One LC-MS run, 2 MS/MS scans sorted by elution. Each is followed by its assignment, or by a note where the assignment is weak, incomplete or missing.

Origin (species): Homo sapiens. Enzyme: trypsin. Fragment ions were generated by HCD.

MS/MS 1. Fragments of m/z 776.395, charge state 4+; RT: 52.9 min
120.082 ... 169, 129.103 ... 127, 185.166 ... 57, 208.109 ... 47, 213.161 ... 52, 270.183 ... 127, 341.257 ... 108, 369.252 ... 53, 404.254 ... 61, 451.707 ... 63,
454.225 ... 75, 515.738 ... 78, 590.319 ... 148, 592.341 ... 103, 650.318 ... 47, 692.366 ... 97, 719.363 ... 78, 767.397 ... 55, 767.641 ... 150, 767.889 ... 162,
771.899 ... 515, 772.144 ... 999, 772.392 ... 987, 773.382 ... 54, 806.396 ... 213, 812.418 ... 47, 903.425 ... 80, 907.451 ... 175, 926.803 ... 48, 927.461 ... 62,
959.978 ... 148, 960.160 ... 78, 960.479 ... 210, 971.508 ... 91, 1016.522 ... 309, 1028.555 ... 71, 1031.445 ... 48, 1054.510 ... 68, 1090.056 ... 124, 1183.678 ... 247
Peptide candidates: {"QPVEVDHDQLEQFRTLLFTSEGEKEK": "90%"}
Bond coverage: 9 of 25
Measured neutral mass: 3101.551 Da
Assignments:
p-NH3^4+	772.14
p-NH3^4+ isotope	772.39
p-H2O^4+	771.90
b17-NH3^2+	1016.52
y7	806.40
b16-NH3^2+ isotope	960.48
y8	907.45
F immonium	120.08
y5	590.32
b16-NH3^2+	959.98
y1-H2O	129.10
b18-NH3^2+	1090.06
y16^2+	971.51
b9-H2O^2+	515.74
y6	719.36
y9	1054.51
b8-H2O^2+	451.71
y3	404.25
y23^3+	926.80
b9-NH3	1031.45
y20^3+	812.42
b2-H2O	208.11
b6-H2O	650.32

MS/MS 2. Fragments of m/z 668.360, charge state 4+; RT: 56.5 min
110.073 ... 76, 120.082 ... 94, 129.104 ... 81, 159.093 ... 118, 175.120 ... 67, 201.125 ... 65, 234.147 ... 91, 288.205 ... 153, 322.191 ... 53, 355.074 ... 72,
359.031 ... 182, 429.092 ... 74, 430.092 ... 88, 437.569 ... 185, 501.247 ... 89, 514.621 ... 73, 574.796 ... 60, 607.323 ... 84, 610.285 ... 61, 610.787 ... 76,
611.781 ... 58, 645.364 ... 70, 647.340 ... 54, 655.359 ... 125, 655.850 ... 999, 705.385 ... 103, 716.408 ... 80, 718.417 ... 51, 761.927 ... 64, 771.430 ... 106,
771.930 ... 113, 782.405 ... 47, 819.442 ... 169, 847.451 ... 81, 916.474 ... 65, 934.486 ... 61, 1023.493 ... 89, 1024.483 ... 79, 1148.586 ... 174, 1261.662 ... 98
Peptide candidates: {"ALHPLWESVDLVPGGDRQSPIN[Deamidated]IR": "80%", "ALHPLWESVDLVPGGDRQ[Deamidated]SPINIR": "10%"}
The doubt is over which residue is modified.
Measured neutral mass: 2669.411 Da
Assignments (best match):
y12^2+	655.85
y12^3+	437.57
b10	1148.59
y15^2+	819.44
y2	288.21
W immonium	159.09
y13^2+	705.39
b11	1261.66
y11^2+	607.32
b7	847.45
H immonium	110.07
y1	175.12
b8-H2O	916.47
y14^2+	761.93
b8	934.49
b10^2+	574.80
y12-NH3^2+	647.34
b3	322.19
b6	718.42